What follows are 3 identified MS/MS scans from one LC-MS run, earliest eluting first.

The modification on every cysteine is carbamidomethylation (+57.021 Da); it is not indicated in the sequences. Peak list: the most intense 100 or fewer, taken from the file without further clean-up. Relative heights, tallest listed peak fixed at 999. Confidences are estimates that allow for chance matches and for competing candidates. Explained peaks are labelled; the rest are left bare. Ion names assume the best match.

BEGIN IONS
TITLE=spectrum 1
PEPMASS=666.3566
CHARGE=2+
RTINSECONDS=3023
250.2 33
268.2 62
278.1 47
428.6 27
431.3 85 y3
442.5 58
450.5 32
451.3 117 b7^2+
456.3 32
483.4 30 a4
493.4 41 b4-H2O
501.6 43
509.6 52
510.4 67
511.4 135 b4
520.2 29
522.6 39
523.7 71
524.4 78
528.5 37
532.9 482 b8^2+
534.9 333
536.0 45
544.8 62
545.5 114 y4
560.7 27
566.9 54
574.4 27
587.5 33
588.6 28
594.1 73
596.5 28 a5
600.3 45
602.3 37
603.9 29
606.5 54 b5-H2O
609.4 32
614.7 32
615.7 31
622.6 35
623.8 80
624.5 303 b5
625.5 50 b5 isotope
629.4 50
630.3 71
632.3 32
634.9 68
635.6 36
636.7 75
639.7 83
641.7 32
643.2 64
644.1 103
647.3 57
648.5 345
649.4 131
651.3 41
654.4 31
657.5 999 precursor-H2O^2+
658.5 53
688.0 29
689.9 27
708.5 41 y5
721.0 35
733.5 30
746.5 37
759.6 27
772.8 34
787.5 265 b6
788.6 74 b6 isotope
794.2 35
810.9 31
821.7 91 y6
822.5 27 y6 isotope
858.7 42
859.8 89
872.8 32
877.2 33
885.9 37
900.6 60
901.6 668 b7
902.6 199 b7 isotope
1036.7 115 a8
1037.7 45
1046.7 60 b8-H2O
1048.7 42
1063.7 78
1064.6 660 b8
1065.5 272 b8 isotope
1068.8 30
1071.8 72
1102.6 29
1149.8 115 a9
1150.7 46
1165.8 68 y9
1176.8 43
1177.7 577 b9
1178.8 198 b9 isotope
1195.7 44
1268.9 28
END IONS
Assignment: R(+10.01)QSEIYNYIK(+8.01), probability 0.99
Formula: C47[13C]12H92N10[15N]6O18
Taxon: Staphylococcus aureus
Measured neutral mass: 1330.699 Da

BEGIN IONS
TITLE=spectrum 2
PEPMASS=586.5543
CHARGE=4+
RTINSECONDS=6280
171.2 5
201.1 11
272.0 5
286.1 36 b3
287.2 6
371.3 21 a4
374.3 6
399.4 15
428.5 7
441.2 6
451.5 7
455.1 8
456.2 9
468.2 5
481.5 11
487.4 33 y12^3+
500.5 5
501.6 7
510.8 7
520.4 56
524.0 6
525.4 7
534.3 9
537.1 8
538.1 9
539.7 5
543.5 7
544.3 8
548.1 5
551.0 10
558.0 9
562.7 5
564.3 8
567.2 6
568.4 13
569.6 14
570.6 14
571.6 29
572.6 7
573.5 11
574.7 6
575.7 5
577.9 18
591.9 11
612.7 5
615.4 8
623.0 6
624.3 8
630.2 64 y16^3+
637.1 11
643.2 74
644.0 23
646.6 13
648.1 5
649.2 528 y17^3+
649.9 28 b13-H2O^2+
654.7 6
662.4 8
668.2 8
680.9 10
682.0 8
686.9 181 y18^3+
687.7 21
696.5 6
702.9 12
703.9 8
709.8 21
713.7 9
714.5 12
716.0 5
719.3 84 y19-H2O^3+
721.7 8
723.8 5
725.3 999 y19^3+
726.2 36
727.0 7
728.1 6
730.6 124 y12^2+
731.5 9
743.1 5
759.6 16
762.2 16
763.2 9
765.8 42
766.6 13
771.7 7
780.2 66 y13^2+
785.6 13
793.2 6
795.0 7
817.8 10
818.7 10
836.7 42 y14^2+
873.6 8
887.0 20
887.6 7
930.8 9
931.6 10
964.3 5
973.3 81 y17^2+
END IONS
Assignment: GIDIGDTIVPHTPFTQLSEHR(+10.01), probability 0.90
Formula: C97[13C]6H161N25[15N]4O33
Taxon: Staphylococcus aureus
Measured neutral mass: 2342.188 Da

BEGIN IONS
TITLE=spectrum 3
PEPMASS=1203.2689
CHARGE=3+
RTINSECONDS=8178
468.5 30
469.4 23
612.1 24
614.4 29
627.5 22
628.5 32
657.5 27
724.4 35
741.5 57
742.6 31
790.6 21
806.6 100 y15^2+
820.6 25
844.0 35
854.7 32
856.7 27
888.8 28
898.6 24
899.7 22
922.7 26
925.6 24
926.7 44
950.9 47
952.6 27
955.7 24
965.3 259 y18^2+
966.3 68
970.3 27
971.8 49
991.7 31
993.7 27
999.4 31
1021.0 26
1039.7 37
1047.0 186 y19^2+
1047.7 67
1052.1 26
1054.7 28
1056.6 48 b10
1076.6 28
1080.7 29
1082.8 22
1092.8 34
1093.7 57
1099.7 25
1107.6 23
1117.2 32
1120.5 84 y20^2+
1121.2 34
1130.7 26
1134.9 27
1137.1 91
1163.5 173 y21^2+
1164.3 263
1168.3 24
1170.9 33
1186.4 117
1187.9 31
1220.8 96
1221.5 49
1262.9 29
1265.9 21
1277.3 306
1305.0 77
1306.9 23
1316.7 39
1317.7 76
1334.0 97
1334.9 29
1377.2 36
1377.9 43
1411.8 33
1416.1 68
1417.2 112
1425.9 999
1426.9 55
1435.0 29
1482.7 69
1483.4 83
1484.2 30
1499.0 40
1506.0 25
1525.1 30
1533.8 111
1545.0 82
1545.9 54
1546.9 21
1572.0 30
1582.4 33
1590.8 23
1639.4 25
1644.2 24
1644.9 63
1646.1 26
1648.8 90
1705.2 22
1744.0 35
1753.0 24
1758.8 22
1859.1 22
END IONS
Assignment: SLIDDTNPSLIISFYPGYAVHPDHEATADAVIR(+10.01), probability 0.90
Formula: C156[13C]6H245N37[15N]4O52
Taxon: Staphylococcus aureus
Measured neutral mass: 3606.785 Da

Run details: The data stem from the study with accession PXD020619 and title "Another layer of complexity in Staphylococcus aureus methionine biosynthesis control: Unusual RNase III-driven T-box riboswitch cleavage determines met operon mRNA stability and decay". The sample material stems from Staphylococcus aureus subsp. aureus str. Newman. The protein sample was treated with trypsin for digestion. The fragmentation method was CID. Expect fragment mass errors of up to 0.5 m/z.